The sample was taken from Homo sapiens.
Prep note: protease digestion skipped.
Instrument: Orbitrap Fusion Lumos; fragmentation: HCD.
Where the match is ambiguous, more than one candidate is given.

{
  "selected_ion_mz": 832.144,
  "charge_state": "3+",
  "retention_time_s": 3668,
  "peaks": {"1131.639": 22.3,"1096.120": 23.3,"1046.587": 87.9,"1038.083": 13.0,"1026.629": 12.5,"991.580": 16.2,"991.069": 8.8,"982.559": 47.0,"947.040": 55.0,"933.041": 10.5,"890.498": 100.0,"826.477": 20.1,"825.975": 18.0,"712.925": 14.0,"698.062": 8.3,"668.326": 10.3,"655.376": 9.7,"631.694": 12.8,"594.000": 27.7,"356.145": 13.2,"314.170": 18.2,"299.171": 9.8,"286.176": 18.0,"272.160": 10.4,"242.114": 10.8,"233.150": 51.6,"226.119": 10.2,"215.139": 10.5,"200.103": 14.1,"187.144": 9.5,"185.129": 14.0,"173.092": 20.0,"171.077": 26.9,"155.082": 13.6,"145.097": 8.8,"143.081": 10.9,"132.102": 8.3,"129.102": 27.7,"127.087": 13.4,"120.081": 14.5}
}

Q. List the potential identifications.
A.
- IAELKKQSKPVTTPEEIAQVATI, probability 0.99

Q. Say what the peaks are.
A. y1 (132.102); int(AT-28) (145.097); int(AT-18) (155.082); int(AT) (173.092); b2 (185.129); int(AQ) (200.103); y2-18 (215.139); y2 (233.150); int(VAT) (272.160); a3 (286.176); int(AQV) (299.171); b3 (314.170); int(PEE) (356.145); int(PEEIAQ) (668.326); b13^2 (712.925); b15^2 (825.975); b15^2+i (826.477); b16^2 (890.498); b17^2 (947.040); b18^2 (982.559); b9 (1026.629); b19-17^2 (1038.083); b19^2 (1046.587); b20^2 (1096.120); b21^2 (1131.639)

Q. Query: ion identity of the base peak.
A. m/z 890.498 is b16^2: the first 16 residues (IAELKKQSKPVTTPEE), charge 2+.